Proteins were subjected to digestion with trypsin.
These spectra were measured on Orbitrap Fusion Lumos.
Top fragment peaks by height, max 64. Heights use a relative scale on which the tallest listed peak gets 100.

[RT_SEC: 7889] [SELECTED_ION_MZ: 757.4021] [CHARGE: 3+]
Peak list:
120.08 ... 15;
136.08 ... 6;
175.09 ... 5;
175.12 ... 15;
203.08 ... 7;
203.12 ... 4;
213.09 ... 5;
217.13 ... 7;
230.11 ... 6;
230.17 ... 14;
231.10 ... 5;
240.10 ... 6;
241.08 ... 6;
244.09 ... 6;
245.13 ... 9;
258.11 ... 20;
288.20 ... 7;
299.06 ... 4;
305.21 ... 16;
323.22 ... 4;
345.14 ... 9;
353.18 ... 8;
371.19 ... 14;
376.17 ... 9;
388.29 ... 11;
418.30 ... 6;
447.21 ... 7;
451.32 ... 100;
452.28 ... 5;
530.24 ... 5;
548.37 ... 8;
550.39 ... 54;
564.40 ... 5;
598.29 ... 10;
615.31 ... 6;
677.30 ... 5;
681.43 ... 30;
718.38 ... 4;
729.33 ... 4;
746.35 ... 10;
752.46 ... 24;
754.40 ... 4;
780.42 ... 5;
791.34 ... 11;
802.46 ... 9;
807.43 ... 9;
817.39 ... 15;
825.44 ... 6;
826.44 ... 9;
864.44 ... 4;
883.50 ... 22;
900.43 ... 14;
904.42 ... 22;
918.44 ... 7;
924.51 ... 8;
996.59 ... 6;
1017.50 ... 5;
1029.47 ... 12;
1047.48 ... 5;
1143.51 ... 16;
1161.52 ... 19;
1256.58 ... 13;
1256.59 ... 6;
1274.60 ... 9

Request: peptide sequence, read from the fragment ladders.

The precursor m/z of 757.4021 at charge 3+ translates to a neutral mass of 2269.184 Da.

With water plus a proton (19.018) as the starting point, the y ladder from the C-terminus reads:
y1 451.32: +432.30 = K(+304.21)
y2 550.39: +99.07 = V
y3 681.43: +131.04 = M
y4 752.46: +71.03 = A
y5 883.50: +131.04 = M
y6 996.59: +113.09 = L/I
The gap from the last y ion to the whole peptide (MH+) is 1273.60, which corresponds to an unassigned stretch

b series, N-terminal end first, starting from the mass of a proton (1.007):
b2 258.11: +257.10 = a gap that may be A + W, or C(+57.02) + P, or E + Q (this step gives no order)
b3 371.19: +113.08 = L/I
b5 615.31: +244.12 = a gap that may be F + P, or L/I + M (this step gives no order)
b6 746.35: +131.04 = M
b7 817.39: +71.04 = A
b8 918.44: +101.05 = T
b9 1047.48: +129.04 = E
b10 1161.52: +114.04 = N
b11 1274.60: +113.08 = L/I

Sequence with mass gaps: [257.10]L[244.12]MATENLLMAMVK[+304.2071]. L is written for L/I.

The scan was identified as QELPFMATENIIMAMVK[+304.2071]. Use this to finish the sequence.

QE weighs 257.101, for the gap of 257.10.
PF weighs 244.121, for the gap of 244.12.
The peptide's calculated mass is 2269.185 Da.

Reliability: firm, 99%
Assignments:
- y1 +K[+304.2071], 451.32
- y2 +V, 550.39
- y3 +M, 681.43
- y4 +A, 752.46
- y5 +M, 883.50
- y6 +I, 996.59
- b2 +QE, 258.11
- b3 +L, 371.19
- b5 +PF, 615.31
- b6 +M, 746.35
- b7 +A, 817.39
- b8 +T, 918.44
- b9 +E, 1047.48
- b10 +N, 1161.52
- b11 +I, 1274.60
- y11-NH3(2+), 754.40
- b2-H2O, 240.10
- b2-NH3, 241.08
- b3-H2O, 353.18
- b5-NH3, 598.29
- b6-NH3, 729.33
- b8-H2O, 900.43
- b9-H2O, 1029.47
- b10-H2O, 1143.51
- b11-H2O, 1256.59
- a2, 230.11
- int. MA-CO, 175.09
- int. MA, 203.08
- int. TE-H2O, 213.09
- int. PF-CO, 217.13
- int. TE, 231.10
- int. EN, 244.09
- int. PF, 245.13
- int. TEN, 345.14
- int. PFM, 376.17
- int. PFMA, 447.21
- int. PFMATE, 677.30
- F immonium, 120.08
- whole tag, 305.21